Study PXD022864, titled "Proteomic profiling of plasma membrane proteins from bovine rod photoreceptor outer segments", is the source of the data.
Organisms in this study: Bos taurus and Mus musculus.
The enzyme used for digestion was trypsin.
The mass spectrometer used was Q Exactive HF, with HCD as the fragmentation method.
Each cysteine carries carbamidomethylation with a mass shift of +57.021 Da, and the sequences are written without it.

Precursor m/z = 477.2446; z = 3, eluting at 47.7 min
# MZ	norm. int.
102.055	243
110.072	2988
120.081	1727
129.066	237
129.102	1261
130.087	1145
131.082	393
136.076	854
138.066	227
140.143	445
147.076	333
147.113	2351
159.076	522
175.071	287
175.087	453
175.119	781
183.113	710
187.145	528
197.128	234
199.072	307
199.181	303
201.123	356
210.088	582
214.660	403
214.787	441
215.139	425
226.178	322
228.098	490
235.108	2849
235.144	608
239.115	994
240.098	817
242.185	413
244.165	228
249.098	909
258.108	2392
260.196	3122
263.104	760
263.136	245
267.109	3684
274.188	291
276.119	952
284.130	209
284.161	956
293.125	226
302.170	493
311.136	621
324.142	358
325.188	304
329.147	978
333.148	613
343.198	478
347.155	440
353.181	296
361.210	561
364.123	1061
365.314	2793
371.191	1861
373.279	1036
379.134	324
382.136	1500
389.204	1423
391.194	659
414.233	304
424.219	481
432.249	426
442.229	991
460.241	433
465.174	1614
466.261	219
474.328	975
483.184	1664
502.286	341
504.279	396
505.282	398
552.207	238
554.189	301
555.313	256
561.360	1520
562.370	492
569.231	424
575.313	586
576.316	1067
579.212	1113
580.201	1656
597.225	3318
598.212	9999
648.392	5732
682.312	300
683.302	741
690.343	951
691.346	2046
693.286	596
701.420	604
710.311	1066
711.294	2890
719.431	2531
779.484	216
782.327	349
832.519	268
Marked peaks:
- 147.113: y1+ +K
- 260.196: y2+ +I
- 373.279: y3+ +I
- 187.145: y3++
- 474.328: y4+ +T
- 561.360: y5+ +S
- 648.392: y6+ +S
- 719.431: y7+ +A
- 832.519: y8+ +L
- 267.109: b2+ +HE
- 382.136: b3+ +D
- 483.184: b4+ +T
- 598.212: b5+ +N[+0.9840]
- 711.294: b6+ +L
- 782.327: b7+ +A
- 129.102: y1-H2O+
- 130.087: y1-NH3+
- 242.185: y2-H2O+
- 701.420: y7-H2O+
- 249.098: b2-H2O+
- 364.123: b3-H2O+
- 465.174: b4-H2O+
- 580.201: b5-H2O+
- 693.286: b6-H2O+
- 239.115: a2+
- 683.302: a6+
- 131.082: int AS-CO
- 147.076: int SS-CO
- 159.076: int AS
- 175.071: int SS
- 197.128: int TI-H2O
- 215.139: int TI
- 258.108: int SST-H2O
- 276.119: int SST
- 284.161: int STI-H2O
- 302.170: int STI
- 347.155: int ASST
- 389.204: int SSTI
- 102.055: imm(E)
- 110.072: imm(H)
Ranked matches:
1. HEDTN[+0.9840]LASSTIIK (almost certain)
Chemical formula: C60H100N16O24
Calculated monoisotopic mass: 1428.7096 Da
Share of listed intensity explained: 60%
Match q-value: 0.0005
Neutral mass: 1428.712 Da